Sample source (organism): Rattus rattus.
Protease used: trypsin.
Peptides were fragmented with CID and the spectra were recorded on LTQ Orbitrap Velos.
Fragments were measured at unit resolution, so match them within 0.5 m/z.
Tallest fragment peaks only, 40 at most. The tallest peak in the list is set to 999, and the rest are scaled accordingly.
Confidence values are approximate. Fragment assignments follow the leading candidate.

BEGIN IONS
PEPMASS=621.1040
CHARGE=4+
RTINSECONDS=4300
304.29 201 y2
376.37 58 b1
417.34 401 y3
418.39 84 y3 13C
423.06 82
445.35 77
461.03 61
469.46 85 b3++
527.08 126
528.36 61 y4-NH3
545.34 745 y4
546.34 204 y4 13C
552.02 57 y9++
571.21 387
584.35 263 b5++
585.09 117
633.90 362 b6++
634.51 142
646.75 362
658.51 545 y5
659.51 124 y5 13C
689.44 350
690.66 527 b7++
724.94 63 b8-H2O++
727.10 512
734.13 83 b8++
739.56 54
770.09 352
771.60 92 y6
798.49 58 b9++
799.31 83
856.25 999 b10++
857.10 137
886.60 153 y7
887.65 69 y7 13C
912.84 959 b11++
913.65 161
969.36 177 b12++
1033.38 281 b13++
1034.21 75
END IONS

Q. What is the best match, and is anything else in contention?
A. [iTRAQ8plex]-AEK[iTRAQ8plex]TEVLSEDLLQIER
Chance of being right: 99%
Lower-ranked matches: none in contention

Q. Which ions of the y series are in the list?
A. y2, y3, y4, y5, y6, y7 and y9.

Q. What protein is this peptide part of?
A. Rho GTPase-activating protein 17 (Arhgap17, Q99N37, Rattus norvegicus), residues 19 to 34.